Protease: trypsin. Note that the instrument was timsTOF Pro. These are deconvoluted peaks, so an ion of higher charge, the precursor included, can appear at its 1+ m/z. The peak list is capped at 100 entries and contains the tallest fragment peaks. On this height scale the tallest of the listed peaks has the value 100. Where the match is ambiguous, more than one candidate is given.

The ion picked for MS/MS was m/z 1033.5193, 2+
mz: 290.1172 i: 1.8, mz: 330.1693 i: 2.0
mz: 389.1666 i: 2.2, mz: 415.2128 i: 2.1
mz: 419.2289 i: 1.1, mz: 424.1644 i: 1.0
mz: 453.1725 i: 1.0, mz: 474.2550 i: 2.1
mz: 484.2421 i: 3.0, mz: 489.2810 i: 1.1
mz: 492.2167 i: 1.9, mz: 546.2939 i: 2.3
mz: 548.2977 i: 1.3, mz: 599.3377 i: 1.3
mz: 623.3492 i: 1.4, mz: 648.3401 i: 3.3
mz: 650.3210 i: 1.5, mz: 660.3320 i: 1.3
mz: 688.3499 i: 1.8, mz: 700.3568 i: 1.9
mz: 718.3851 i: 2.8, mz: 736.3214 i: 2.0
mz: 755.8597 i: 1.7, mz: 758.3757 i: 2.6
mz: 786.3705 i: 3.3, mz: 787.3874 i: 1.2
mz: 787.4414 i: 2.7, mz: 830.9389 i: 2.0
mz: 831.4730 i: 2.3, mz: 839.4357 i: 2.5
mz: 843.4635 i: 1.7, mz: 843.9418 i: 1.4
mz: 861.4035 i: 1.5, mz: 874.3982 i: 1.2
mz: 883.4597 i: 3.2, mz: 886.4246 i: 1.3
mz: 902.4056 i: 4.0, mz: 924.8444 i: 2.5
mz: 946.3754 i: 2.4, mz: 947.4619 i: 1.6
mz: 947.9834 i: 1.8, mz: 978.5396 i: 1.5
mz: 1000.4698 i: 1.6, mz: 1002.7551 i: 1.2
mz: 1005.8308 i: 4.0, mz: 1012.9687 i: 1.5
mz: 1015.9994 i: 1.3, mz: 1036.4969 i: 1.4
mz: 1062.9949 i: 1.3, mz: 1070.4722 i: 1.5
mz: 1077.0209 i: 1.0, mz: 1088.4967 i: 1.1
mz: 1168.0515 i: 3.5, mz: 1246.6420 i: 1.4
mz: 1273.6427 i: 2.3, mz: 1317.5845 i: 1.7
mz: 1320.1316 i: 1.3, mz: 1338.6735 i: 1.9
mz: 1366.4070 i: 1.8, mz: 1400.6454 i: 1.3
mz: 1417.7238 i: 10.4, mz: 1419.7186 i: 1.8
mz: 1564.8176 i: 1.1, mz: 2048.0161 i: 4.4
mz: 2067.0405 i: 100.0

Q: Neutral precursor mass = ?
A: Applying (m/z − 1.00728) × 2 yields 2065.024 Da.

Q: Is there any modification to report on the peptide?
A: None.

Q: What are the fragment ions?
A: y4 = 489.2810; y5 +G = 546.2939; y7 +AT = 718.3851; y8 +L = 831.4730; y9 +F = 978.5396; y13 = 1417.7238; y14 +F = 1564.8176; y15++ +I = 839.4357; y17++ +SE = 947.4619; b4 = 389.1666; b7 +IFH = 786.3705; b10 +SQS = 1088.4967; b13 +FLA = 1419.7186; y13-H2O++ = 700.3568; y15-NH3++ = 830.9389; b5-H2O = 484.2421; b10-H2O = 1070.4722

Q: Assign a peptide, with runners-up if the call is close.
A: {"ATSEIFHSQSFLATGSNLR": 0.99}

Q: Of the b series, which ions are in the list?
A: b4, b7, b10 and b13.